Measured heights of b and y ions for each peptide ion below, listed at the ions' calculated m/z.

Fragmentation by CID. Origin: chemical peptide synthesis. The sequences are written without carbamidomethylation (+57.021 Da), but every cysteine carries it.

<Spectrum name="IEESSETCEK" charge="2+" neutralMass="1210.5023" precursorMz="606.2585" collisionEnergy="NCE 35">
<mz>243.13 276.16 372.18 436.19 459.21 485.20 537.23 546.24 549.72 666.28 675.28 753.31 776.33 840.34 936.36 969.38 1065.40 1098.43</mz>
<ab>36 2 11 9 6 3 16 3 3 11 5 19 3 41 1 100 4 8</ab>
<label>"b(2)" "y(2)" "b(3)" "y(3)" "b(4)" "y(8)^2" "y(4)" "b(5)" "y(9)^2" "y(5)" "b(6)" "y(6)" "b(7)" "y(7)" "b(8)" "y(8)" "b(9)" "y(9)"</label>
</Spectrum>

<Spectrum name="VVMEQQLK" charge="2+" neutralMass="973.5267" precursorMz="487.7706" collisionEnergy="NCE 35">
<mz>147.11 199.14 260.20 330.18 388.26 438.24 459.23 516.31 587.29 645.36 715.34 776.40 828.43 875.47</mz>
<ab>2 21 2 3 20 4 11 7 2 13 2 100 6 3</ab>
<label>"y(1)" "b(2)" "y(2)" "b(3)" "y(3)" "y(7)^2" "b(4)" "y(4)" "b(5)" "y(5)" "b(6)" "y(6)" "b(7)" "y(7)"</label>
</Spectrum>

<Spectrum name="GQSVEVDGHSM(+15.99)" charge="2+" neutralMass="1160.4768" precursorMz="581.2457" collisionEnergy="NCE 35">
<mz>186.09 253.09 273.12 372.19 390.14 395.66 445.19 447.17 488.71 498.72 501.23 552.73 562.19 600.30 661.26 715.33 772.35 790.30 889.37 909.41 976.40 996.44</mz>
<ab>14 10 10 10 6 4 4 32 28 26 40 22 44 10 36 20 6 72 36 16 100 4</ab>
<label>"b(2)" "y(2)" "b(3)" "b(4)" "y(3)" "y(7)^2" "y(8)^2" "y(4)" "y(9)^2" "b(10)^2" "b(5)" "y(10)^2" "y(5)" "b(6)" "y(6)" "b(7)" "b(8)" "y(7)" "y(8)" "b(9)" "y(9)" "b(10)"</label>
</Spectrum>

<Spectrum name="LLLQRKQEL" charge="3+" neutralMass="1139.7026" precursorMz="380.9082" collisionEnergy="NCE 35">
<mz>227.18 440.79 457.77 505.31 514.32</mz>
<ab>23 2 46 11 100</ab>
<label>"b(2)" "b(7)^2" "y(7)^2" "b(8)^2" "y(8)^2"</label>
</Spectrum>

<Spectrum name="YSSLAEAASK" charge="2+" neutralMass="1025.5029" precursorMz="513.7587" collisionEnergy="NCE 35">
<mz>234.14 251.10 305.18 338.13 376.22 388.71 451.22 505.26 522.26 576.30 651.30 689.38 722.34 776.41 793.37 863.45 880.40</mz>
<ab>8 29 5 3 8 5 8 45 2 58 3 17 3 100 5 15 2</ab>
<label>"y(2)" "b(2)" "y(3)" "b(3)" "y(4)" "y(8)^2" "b(4)" "y(5)" "b(5)" "y(6)" "b(6)" "y(7)" "b(7)" "y(8)" "b(8)" "y(9)" "b(9)"</label>
</Spectrum>